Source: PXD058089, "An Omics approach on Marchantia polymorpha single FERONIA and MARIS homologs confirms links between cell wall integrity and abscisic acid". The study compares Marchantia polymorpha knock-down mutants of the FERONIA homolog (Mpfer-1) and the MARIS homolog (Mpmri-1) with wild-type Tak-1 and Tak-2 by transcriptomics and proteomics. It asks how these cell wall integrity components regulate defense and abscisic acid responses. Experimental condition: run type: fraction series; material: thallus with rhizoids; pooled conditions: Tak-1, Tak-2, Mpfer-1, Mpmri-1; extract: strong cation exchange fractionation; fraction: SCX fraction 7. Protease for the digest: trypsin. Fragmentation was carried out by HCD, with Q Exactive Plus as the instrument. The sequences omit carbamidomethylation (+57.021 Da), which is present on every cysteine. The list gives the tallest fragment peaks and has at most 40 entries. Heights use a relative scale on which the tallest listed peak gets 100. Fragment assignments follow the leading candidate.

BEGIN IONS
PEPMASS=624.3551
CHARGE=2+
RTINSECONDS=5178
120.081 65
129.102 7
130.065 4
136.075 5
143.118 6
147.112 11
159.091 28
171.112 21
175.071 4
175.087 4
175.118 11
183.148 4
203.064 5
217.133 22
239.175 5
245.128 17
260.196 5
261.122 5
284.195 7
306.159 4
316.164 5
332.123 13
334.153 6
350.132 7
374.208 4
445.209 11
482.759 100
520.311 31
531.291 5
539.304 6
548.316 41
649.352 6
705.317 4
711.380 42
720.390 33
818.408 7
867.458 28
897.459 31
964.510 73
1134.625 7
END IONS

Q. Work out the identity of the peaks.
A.
  482.759 y_8²⁺
  964.510 y_8
  120.081 immonium F
  720.390 y_6
  520.311 y_4
  867.458 y_7
  217.133 PF-CO internal
  171.112 b_2
  245.128 PF internal
  147.112 y_1
  445.209 PFAE internal
  284.195 b_3
  1134.625 y_10
  129.102 y_1-H2O
  649.352 y_5
  143.118 a_2
  539.304 y_9²⁺
  261.122 PY internal
  136.075 immonium Y
  260.196 y_2
  316.164 PFA internal
  705.317 PFAEPY internal
  374.208 PYL internal

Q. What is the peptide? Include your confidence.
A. IGLPFAEPYLK - 99%
Probably mixed in: DSFWYPYIR, 2+, precursor 623.80. Ions: y_1 175.118, b_2 203.064, b_3 350.132, y_4 548.316, y_5 711.380, y_6 897.459